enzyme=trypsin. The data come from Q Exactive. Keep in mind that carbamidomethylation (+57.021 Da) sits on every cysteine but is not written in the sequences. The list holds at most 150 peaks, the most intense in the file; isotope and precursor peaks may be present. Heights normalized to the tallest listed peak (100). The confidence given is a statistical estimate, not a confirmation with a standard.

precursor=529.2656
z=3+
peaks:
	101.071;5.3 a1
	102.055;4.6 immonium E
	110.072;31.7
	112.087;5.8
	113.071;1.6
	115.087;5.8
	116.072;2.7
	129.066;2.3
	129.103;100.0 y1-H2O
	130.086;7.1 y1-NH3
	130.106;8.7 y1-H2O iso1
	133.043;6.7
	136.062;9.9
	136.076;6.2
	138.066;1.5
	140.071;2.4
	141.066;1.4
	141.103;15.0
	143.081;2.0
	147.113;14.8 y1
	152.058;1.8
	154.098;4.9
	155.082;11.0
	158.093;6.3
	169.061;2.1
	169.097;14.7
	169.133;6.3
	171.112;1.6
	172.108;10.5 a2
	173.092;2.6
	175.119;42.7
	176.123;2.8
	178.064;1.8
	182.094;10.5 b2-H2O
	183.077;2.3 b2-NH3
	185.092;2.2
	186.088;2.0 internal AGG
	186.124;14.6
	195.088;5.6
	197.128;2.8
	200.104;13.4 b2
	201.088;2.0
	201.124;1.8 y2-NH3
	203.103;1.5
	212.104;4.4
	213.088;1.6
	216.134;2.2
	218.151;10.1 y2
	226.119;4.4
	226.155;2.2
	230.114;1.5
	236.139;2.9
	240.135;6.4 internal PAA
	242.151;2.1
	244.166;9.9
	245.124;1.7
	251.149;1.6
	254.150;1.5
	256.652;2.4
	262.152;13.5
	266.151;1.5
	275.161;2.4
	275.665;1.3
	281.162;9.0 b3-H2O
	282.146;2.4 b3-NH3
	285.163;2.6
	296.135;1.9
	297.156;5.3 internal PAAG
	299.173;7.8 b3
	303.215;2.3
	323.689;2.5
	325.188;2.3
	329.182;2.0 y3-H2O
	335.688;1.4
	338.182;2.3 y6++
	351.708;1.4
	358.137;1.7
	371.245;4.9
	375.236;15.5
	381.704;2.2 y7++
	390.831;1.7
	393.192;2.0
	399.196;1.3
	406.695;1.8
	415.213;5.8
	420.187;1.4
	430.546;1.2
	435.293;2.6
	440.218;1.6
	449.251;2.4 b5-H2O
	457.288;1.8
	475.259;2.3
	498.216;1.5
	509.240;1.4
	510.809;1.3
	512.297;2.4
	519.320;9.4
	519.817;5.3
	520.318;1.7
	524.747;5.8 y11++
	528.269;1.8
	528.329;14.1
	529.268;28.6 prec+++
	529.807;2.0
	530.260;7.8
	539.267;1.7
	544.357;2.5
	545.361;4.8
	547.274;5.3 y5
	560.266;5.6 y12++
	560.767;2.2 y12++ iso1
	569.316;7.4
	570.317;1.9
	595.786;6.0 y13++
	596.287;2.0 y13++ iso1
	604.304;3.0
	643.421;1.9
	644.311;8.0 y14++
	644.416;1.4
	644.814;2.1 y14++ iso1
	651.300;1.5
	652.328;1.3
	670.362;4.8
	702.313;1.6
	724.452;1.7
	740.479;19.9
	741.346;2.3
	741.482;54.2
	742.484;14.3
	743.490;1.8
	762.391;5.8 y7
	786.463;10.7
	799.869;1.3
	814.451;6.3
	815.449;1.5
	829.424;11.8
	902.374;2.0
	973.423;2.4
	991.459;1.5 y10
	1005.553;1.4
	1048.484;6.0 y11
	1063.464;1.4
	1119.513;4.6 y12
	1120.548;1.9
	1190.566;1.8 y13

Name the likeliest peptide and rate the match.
{"QAVPAAGGGDSKAEEAK": 0.99}